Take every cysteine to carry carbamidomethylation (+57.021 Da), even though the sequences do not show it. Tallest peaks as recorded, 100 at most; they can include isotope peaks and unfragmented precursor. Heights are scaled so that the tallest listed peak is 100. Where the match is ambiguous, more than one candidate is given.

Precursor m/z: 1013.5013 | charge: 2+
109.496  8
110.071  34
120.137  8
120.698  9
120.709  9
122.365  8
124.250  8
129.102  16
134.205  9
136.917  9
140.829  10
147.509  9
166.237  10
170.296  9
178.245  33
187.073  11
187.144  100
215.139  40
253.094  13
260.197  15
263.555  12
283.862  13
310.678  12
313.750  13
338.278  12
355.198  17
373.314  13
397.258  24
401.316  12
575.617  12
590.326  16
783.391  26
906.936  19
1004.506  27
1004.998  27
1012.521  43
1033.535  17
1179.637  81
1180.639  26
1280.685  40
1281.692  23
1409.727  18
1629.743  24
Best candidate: TIADSEETPEKAEIDHLK
Match probability: 90%
Mods: none
Elemental formula: C86H140N22O34
Error: -1.1 ppm
Explained intensity: 59%
Bond coverage: 6 of 17
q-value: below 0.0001
Residues the ladder does not order: T1-I2, A3-E6, P9-D15, L17-K18
Marked peaks:
ion	m/z
y2	260.197
y3	397.258
y10	1179.637
y10^2	590.326
y11	1280.685
y12	1409.727
b2	215.139
b15	1629.743
y1-H2O	129.102
a2	187.144
precursor-H2O^2	1004.506
internal AD	187.073
internal DH	253.094
internal PEK	355.198
imm. H	110.071
y10 13C	1180.639
y11 13C	1281.692

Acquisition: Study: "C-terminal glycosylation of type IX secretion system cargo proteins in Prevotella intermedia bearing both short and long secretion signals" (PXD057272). This sample is of Prevotella intermedia ATCC 25611 = DSM 20706 origin. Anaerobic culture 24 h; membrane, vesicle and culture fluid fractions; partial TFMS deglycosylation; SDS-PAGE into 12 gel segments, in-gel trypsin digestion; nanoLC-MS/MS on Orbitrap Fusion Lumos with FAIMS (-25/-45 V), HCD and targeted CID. Experimental condition: strain: ATCC 25611; medium: brain-heart infusion and tryptic soy broth with hemin, vitamin K and cysteine; time: 24 h growth. Cleaved with trypsin. Instrument for these spectra: Orbitrap Fusion Lumos.